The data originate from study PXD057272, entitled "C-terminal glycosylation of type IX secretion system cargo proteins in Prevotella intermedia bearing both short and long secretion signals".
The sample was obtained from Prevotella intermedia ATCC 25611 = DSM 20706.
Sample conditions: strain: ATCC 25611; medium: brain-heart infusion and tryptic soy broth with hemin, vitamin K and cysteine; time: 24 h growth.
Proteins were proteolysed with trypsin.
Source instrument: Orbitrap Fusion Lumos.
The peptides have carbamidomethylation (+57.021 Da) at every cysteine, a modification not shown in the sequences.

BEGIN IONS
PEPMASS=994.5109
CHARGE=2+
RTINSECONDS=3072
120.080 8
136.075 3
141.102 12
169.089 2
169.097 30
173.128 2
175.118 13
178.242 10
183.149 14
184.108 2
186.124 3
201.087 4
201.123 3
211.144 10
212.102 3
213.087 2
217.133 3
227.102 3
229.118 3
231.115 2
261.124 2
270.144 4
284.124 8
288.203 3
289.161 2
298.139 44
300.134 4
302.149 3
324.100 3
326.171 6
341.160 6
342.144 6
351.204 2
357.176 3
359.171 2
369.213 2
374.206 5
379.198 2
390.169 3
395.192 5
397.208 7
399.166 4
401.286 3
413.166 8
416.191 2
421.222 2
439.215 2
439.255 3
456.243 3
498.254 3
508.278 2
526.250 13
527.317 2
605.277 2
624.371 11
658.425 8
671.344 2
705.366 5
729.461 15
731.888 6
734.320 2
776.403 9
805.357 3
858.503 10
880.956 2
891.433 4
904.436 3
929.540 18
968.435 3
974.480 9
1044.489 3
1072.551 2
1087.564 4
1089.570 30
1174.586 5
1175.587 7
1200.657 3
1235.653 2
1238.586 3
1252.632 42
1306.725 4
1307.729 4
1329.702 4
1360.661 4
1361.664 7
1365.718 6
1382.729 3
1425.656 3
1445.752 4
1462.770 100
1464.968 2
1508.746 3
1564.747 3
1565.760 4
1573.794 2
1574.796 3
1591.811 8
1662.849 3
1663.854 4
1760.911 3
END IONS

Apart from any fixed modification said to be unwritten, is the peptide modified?
Negative.

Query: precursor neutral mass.
1987.007 Da, obtained as 2 × (m/z − 1.00728).

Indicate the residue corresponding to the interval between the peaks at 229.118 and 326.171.
The gap is 97.053, which matches proline (P), residue mass 97.053.

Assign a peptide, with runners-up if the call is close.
{"LDPAEPIYCAEAGSLLLR": 0.99}

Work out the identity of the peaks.
136.075: imm. Y, 141.102: PA-CO internal, 169.097: PA internal, 175.118: y1, 183.149: PI-CO internal, 201.087: AE internal, 201.123: a2, 211.144: PI internal, 213.087: DP internal, 227.102: EP internal, 229.118: b2, 284.124: DPA internal, 288.203: y2, 298.139: PAE internal, 324.100: YC internal, 326.171: b3, 369.213: a4, 374.206: PIY internal, 379.198: b4-H2O, 395.192: PAEP internal, 397.208: b4, 401.286: y3, 413.166: DPAE internal, 498.254: a5, 508.278: PAEPI internal, 526.250: b5, 605.277: PIYCA internal, 658.425: y6, 729.461: y7, 731.888: y13²⁺, 734.320: PIYCAE internal, 858.503: y8, 929.540: y9, 1072.551: y10-NH3, 1089.570: y10, 1252.632: y11, 1365.718: y12, 1445.752: y13-NH3, 1462.770: y13, 1573.794: y14-H2O, 1574.796: y14-NH3, 1591.811: y14, 1662.849: y15, 1663.854: y15+i
Likely also present: NPFGFWSIM(ox)DAGPYVNR (2+, m/z 993.96): 212.102: b2, 289.161: y2, 359.171: b3, 416.191: b4, 705.366: y6, 776.403: y7, 891.433: y8, 1238.586: y11